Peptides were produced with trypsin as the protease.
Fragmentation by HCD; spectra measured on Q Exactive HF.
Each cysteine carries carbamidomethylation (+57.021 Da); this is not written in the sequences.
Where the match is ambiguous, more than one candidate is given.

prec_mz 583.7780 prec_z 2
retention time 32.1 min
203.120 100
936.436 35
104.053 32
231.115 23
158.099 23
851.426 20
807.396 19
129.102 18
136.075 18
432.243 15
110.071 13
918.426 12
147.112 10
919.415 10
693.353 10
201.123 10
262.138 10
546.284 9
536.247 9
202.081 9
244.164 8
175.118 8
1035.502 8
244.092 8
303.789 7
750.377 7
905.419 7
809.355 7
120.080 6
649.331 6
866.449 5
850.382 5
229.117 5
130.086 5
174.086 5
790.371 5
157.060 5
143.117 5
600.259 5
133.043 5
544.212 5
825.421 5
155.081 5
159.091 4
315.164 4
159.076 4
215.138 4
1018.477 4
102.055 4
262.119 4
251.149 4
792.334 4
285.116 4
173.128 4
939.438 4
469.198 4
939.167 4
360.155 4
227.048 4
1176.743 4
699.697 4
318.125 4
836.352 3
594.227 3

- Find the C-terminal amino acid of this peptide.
  Lysine, symbol K.

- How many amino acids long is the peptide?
  Length: 10 residues.

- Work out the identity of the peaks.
  147.112: y(1) +K | 262.138: y(2) +D | 432.243: y(4) +GI | 546.284: y(5) +N | 693.353: y(6) +F | 807.396: y(7) +N | 936.436: y(8) +E | 1035.502: y(9) +V | 231.115: b(2) +MV | 360.155: b(3) +E | 792.334: b(7) | 905.419: b(8) +I | 129.102: y(1)-H2O | 130.086: y(1)-NH3 | 790.371: y(7)-NH3 | 918.426: y(8)-H2O | 919.415: y(8)-NH3 | 1018.477: y(9)-NH3 | 203.120: a(2) | 201.123: internal-VE-CO | 229.117: internal-VE | 244.092: internal-EN | 262.119: internal-NF | 102.055: immonium E | 104.053: immonium M | 120.080: immonium F

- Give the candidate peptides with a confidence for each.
  MVENFNGIDK
Assignment confidence: 0.99
Close rivals: n/a